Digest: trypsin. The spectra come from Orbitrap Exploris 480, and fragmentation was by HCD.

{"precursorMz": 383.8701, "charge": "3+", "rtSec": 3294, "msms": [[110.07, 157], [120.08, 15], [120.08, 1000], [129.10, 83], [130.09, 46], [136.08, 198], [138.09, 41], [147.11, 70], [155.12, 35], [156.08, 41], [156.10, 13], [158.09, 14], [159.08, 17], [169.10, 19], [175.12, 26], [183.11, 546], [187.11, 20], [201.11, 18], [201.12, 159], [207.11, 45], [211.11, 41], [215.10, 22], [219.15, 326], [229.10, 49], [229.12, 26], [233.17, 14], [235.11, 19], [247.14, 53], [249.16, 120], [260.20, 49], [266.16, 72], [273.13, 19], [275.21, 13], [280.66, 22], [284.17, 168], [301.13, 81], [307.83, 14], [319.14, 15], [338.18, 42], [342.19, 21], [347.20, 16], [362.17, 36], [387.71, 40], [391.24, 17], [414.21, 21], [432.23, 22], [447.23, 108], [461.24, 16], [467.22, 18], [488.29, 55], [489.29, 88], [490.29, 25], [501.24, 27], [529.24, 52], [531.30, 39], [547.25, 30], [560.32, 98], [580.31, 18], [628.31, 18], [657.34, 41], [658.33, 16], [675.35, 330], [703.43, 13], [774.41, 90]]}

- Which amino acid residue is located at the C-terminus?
  The residue is lysine (K).

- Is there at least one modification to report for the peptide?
  No.

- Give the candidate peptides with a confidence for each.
  #1 EVFVDLYHK, probability 99%

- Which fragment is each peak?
  110.07 [immonium H], 120.08 [immonium F], 129.10 [y1-H2O], 130.09 [y1-NH3], 136.08 [immonium Y], 147.11 [y1], 187.11 [VD-CO internal], 201.12 [a2], 211.11 [b2-H2O], 215.10 [VD internal], 219.15 [VF-CO internal], 229.12 [b2], 247.14 [VF internal], 266.16 [y2-H2O], 273.13 [YH-CO internal], 280.66 [y4²⁺], 284.17 [y2], 301.13 [YH internal], 307.83 [y7³⁺], 338.18 [y5²⁺], 362.17 [FVD internal], 387.71 [y6²⁺], 414.21 [LYH internal], 447.23 [y3], 461.24 [y7²⁺], 529.24 [DLYH internal], 560.32 [y4], 657.34 [y5-H2O], 675.35 [y5], 774.41 [y6]